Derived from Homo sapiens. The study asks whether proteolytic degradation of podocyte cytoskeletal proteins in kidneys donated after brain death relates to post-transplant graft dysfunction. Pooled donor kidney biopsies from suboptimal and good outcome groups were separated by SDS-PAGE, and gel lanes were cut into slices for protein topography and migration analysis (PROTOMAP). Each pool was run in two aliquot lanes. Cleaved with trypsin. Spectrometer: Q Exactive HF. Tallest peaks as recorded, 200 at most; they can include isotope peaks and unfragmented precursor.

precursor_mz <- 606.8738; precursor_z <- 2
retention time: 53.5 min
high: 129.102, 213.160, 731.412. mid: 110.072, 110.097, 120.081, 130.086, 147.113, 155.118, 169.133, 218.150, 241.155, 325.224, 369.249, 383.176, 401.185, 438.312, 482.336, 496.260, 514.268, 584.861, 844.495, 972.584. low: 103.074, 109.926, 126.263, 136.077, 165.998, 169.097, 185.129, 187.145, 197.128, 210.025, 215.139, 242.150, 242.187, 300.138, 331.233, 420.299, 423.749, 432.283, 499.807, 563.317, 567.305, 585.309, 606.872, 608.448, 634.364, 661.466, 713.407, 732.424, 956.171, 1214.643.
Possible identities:
#1 [Delta:H(2)C(2)]-TLKIPAMTIAK, probability 0.85
Precursor error: +1.5 ppm; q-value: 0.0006; Taxon: Homo sapiens; Neutral mass: 1211.733 Da
Explained peaks: 129.102 y(1)-H2O, 130.086 y(1)-NH3, 147.113 y(1), 169.097 internal PA, 185.129 internal IA, 187.145 internal TI-CO, 197.128 internal TI-H2O, 213.160 a(2), 215.139 internal TI, 218.150 y(2), 241.155 b(2), 242.187 internal LK, 300.138 internal PAM, 331.233 y(3), 369.249 b(3), 401.185 internal PAMT, 432.283 y(4), 482.336 b(4), 514.268 internal PAMTI, 563.317 y(5), 585.309 internal PAMTIA, 606.872 precursor++, 634.364 y(6), 713.407 y(7)-H2O, 731.412 y(7), 844.495 y(8), 972.584 y(9)